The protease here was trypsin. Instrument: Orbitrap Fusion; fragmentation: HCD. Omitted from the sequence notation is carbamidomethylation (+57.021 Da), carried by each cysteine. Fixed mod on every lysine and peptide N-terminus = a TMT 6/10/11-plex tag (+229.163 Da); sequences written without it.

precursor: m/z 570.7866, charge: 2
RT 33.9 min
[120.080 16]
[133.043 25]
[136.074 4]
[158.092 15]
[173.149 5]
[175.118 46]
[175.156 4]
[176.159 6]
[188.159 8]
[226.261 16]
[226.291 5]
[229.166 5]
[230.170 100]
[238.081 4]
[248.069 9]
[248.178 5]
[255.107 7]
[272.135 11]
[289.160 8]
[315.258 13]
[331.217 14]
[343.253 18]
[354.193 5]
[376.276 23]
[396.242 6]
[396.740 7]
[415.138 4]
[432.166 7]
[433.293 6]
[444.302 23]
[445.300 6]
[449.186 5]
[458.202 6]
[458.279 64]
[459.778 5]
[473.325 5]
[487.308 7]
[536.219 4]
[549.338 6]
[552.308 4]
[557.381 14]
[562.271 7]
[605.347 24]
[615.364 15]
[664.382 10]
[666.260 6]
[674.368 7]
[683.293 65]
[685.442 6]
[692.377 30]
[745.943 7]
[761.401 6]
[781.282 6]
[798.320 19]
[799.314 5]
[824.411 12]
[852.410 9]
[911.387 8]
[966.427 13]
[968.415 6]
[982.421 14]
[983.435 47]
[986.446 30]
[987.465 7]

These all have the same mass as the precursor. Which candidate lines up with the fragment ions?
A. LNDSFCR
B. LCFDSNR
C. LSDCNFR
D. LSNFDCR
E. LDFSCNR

E. Matched b and y ions per candidate: 3 for A, 5 for B, 3 for C, 3 for D and 11 for E.

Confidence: 99%
Peak identities:
ion	m/z
y1	175.12
y2	289.16
y3	449.19
y4	536.22
y5	683.29
y6	798.32
b1	343.25
b2	458.28
b3	605.35
b4	692.38
b5	852.41
y1-NH3	158.09
y2-NH3	272.14
y3-NH3	432.17
y5-NH3	666.26
y6-NH3	781.28
b4-H2O	674.37
a1	315.26
a4	664.38
a5	824.41
prec-NH3^2	562.27
int SC	248.07
immonium F	120.08
immonium C(cam)	133.04
cleaved tag	230.17